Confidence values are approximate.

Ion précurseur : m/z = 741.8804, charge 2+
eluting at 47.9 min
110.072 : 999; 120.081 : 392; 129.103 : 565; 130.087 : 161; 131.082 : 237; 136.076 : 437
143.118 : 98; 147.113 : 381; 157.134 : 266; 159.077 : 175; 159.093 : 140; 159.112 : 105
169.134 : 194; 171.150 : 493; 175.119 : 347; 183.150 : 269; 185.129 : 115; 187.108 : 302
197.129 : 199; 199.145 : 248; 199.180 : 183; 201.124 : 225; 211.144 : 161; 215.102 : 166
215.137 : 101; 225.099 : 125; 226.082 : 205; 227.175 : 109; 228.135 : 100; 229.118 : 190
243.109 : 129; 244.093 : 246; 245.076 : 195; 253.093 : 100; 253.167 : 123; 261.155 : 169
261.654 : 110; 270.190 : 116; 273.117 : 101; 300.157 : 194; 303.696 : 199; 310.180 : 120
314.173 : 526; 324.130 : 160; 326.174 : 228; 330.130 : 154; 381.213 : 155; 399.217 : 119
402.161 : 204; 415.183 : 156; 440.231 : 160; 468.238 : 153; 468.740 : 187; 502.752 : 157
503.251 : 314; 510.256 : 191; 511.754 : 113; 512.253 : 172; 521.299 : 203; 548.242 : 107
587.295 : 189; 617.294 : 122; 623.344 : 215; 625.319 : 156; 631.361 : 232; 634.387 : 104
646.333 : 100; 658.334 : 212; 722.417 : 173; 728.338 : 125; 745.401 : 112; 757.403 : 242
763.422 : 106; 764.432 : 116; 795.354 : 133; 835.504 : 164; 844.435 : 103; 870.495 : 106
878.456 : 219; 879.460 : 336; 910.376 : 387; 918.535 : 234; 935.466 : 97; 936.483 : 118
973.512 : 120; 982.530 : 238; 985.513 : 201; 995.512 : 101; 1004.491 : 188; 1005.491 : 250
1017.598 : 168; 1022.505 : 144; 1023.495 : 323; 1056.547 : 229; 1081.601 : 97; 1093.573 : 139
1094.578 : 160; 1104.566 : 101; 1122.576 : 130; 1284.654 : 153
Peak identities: 129.103 -> y1-H2O | 130.087 -> y1-NH3 | 131.082 -> a2 | 136.076 -> Imm-Y | 147.113 -> y1 | 159.077 -> b2 | 273.117 -> b3 | 310.180 -> y2 | 381.213 -> y3 | 402.161 -> b4 | 510.256 -> y4 | 623.344 -> y5 | 722.417 -> y6 | 835.504 -> y7 | 918.535 -> y8-CH4SO | 973.512 -> b9 | 982.530 -> y8 | 1017.598 -> y9-CH4SO | 1081.601 -> y9
Shortlist: {"SANEVM[Oxidation]LVIEAYK": 0.99}
Chemical formula: C65H107N15O22S
Precursor mass error: +1.8 ppm
Explained intensity: 21%
Backbone bonds with an ion: 11 of 12
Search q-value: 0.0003
Order taken from the database: S1-A2

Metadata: Cleaved with trypsin. The technique used to fragment the peptides was HCD.